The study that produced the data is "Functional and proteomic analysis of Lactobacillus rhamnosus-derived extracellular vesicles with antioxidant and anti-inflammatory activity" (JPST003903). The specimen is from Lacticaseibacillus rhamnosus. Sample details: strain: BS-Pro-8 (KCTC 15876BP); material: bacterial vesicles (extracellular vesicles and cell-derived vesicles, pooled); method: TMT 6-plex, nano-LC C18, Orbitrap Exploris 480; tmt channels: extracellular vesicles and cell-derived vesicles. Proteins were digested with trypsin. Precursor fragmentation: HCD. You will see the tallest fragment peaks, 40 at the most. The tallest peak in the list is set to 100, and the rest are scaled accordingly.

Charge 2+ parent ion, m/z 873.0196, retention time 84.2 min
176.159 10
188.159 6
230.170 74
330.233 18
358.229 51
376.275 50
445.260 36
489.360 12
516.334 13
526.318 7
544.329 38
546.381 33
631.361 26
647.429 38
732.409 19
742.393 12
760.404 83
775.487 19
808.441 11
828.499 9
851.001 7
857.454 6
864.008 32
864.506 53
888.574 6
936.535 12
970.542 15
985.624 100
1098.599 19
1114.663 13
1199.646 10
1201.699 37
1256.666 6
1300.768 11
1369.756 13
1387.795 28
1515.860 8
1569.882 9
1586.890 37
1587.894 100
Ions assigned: intact tag at 230.17 | a1+ at 330.23 | b1+ at 358.23 | y1+ at 376.28 | b2+ at 445.26 | y2+ at 489.36 | a3+ at 516.33 | b3-H2O+ at 526.32 | b3+ at 544.33 | y3+ at 546.38 | b4+ at 631.36 | y4+ at 647.43 | a5+ at 732.41 | b5-H2O+ at 742.39 | b5+ at 760.40 | y5+ at 775.49 | b6+ at 857.45 | precursor-H2O++ at 864.01 | precursor-NH3++ at 864.51 | y6+ at 888.57 | b7+ at 970.54 | y7+ at 985.62 | b8+ at 1098.60 | y8+ at 1114.66 | b9+ at 1199.65 | y9+ at 1201.70 | b10+ at 1256.67 | y10+ at 1300.77 | b11+ at 1369.76 | y11+ at 1387.80
Possible sequences: {"[+229.1629]-QSVSEPLQTGLK[+229.1629]": 0.99}
PTMs: a TMT 6/10/11-plex tag on the N-terminus and a TMT 6/10/11-plex tag on K12; Theoretical neutral mass: 1744.0136 Da; Mass error: +6.3 ppm; Share of listed intensity explained: 81%; Cleavages seen: 11 of 11; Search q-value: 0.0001; Taxon: Lacticaseibacillus rhamnosus; Residues the ladder does not order: none